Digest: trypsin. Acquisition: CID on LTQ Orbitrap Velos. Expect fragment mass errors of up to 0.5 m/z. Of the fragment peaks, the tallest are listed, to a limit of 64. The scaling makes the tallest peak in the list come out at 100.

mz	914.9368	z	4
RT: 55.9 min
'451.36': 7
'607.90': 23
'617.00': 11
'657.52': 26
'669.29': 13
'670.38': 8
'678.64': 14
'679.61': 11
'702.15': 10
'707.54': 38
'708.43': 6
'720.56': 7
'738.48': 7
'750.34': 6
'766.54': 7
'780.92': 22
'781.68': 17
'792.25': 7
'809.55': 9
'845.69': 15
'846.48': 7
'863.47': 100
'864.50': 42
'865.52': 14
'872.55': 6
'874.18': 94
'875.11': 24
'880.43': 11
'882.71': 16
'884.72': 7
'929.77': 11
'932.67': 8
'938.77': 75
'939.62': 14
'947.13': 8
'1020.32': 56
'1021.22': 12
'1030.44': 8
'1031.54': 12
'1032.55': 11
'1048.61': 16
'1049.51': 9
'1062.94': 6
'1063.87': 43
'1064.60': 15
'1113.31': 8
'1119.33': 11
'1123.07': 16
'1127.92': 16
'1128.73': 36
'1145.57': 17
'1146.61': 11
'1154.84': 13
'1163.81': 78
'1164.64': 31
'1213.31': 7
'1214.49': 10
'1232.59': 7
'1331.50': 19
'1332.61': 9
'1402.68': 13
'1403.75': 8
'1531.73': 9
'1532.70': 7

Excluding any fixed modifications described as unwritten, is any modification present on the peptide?
Yes (acetylation on the N-terminus, carbamidomethylation on C23, oxidation on M26 and an iTRAQ 8-plex tag on K30).

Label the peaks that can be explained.
y1 +K[+304.2054] = 451.36, y3 +LR = 720.56, y9++ = 707.54, y10++ +F = 780.92, y11++ +E = 845.69, y12++ +G = 874.18, y13++ +E = 938.77, y14++ +Y = 1020.32, y15++ +S = 1063.87, y17++ +AE = 1163.81, y18++ +V = 1213.31, b7 = 750.34, b8 +L = 863.47, b10 +PA = 1031.54, b11 +N = 1145.57, b12 +S = 1232.59, b12++ = 617.00, b13 +V = 1331.50, b14 +A = 1402.68, b14++ = 702.15, b15 +E = 1531.73, b15++ = 766.54, b12-H2O = 1214.49, b17-H2O++ = 882.71, b18-H2O++ = 947.13, y16++ or y28-H2O+++ = 1127.92, b8 isotope = 864.50, b11 isotope = 1146.61, b13 isotope = 1332.61, b14 isotope = 1403.75, b15 isotope = 1532.70

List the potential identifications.
[+42.0106]-TNPSGHNLPANSVAESYEGEFGC[+57.0215]TLM[+15.9949]DLRK[+304.2054]
Confidence in the match: very strong

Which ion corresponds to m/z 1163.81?
The identity of the m/z 1163.81 peak is y17++: the last 17 residues (AESYEGEFGCTLMDLRK), charge 2+.

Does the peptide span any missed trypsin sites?
1, C-terminal to R29.